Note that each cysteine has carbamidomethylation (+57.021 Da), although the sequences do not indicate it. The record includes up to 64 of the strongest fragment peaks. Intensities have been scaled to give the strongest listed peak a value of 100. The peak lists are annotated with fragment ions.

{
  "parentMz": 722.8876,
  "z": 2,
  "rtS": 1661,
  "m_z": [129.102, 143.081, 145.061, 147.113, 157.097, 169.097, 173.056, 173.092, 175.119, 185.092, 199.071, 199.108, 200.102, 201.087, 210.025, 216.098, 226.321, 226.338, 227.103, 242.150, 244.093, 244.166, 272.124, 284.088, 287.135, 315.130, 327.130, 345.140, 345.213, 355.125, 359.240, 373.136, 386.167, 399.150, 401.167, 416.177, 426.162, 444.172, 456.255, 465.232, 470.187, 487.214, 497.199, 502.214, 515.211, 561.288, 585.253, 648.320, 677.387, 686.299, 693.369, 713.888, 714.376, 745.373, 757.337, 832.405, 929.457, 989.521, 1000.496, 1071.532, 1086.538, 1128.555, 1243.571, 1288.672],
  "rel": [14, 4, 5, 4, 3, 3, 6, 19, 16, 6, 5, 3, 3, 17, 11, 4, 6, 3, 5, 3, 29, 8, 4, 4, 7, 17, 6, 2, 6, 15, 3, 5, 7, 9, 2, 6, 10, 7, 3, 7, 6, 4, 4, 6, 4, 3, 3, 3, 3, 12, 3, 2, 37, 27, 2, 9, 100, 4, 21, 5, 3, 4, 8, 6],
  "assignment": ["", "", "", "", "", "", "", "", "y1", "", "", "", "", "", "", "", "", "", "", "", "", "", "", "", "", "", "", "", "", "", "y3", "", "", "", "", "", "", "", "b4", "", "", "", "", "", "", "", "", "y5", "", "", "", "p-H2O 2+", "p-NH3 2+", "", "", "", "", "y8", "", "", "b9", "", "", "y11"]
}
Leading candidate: RGLEVNKCEIAR
Confidence: 0.90
Chemical formula: C59H105N21O19S
Bonds covered: 5 of 11
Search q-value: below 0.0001
Species: Rattus norvegicus
Stretches of unproven order: G2-E4, V5-K7, C8-E9, I10-A11
Probable co-eluting peptide: AEDGAAPSPSSETPK, 2+, precursor 722.33. Ions: 147.113 is y1 | 201.087 is b2 | 244.166 is y2 | 345.213 is y3 | 373.136 is b4 | 444.172 is b5 | 515.211 is b6 | 561.288 is y5 | 745.373 is y7 | 832.405 is y8 | 929.457 is y9 | 1000.496 is y10 | 1071.532 is y11 | 1128.555 is y12

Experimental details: This one is from Rattus norvegicus. The sample: strain: Brown Norway; material: visual cortex; treatment: orchiectomy. The proteins were cleaved with trypsin. The mass spectrometer was Orbitrap Exploris 480.